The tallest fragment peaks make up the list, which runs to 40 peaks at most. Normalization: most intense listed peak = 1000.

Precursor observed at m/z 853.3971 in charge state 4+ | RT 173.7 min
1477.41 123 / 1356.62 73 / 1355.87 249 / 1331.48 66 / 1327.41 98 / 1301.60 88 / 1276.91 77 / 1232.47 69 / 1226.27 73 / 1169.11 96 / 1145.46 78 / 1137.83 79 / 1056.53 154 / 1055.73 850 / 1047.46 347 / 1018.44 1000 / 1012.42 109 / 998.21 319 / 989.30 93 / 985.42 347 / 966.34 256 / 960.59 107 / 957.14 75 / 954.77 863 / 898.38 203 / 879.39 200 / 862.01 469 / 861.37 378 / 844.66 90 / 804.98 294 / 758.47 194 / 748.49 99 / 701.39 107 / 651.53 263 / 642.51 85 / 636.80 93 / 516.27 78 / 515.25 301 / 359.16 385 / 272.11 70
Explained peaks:
272.11 → y2
359.16 → y3
515.25 → y5
701.39 → y6
758.47 → y7
960.59 → y9
1301.60 → y12
651.53 → y12++
1018.44 → y27+++
748.49 → b11++
804.98 → b12++
861.37 → b13++
954.77 → b14++
998.21 → b15++
1055.73 → b16++
1226.27 → b19++
1276.91 → b20++
1327.41 → b21++
1477.41 → b24++
1355.87 → b22++ or y24-H2O++
516.27 → y5 iso1
Suggested sequence: [TMT6plex]-QEVPHDGPMC[Carbamidomethyl]DLLWSDPEDTTGWGVSPR, 99%
PTMs: a TMT 6/10/11-plex tag on the N-terminus and carbamidomethylation on C10
Theoretical neutral mass: 3409.5546 Da
Precursor error: +1.4 ppm
Explained intensity: 67%
Source protein: Serine/threonine-protein phosphatase 4 catalytic subunit (PPP4C, P60510)
Order not shown by the fragments: E2-D11, P17-D19, P27-R28

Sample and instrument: Sample from Homo sapiens. The sample: run type: fraction series; strain: Jurkat; material: cells; health: T-cell acute lymphoblastic leukemia cell line; time: 4 hours; tmt channels: vehicle (DMSO) x3, ALV1 1 µM, ALV2 1 µM; fraction: 5. Digest: trypsin. Tandem mass spectra were obtained on Orbitrap Fusion Lumos by means of CID fragmentation. Expect fragment mass errors of up to 0.5 m/z.